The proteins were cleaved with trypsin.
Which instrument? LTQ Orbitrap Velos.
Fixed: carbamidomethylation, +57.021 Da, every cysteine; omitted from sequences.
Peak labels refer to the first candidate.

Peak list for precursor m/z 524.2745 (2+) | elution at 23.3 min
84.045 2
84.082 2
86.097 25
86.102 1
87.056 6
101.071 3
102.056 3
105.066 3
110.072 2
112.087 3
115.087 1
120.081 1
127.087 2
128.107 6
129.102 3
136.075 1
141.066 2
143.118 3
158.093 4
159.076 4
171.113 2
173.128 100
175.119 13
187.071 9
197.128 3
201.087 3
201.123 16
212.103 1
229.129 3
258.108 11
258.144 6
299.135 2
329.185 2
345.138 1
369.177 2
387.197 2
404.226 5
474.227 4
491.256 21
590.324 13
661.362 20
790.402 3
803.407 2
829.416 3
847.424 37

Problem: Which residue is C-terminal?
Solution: Residue: arginine (R).

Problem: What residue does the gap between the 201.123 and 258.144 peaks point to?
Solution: The distance between the peaks is 57.021, which fits the residue mass of glycine (G), 57.021.

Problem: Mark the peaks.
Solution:
- a2+, 173.128
- y9+, 847.424
- imm(L/I), 86.097
- y5+, 491.256
- y7+, 661.362
- b2+, 201.123
- y6+, 590.324
- y1+, 175.119
- int GEA, 258.108
- int GE, 187.071
- b3+, 258.144
- y4+, 404.226
- y5-NH3+, 474.227
- int GT, 159.076
- y1-NH3+, 158.093
- y9-H2O+, 829.416
- y8+, 790.402
- imm(E), 102.056
- y2-NH3+, 229.129
- int IG-CO, 143.118
- imm(R-NH3), 112.087
- int EA, 201.087
- imm(E-H2O), 84.045
- y4-NH3+, 387.197
- int GT-H2O, 141.066
- b4-H2O+, 369.177
- int IG, 171.113

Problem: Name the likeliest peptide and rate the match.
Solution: SIGEAVSGTAR (99%)

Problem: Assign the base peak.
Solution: Identity of m/z 173.128: a2+ - the first 2 residues (SI), charge 1+, minus CO.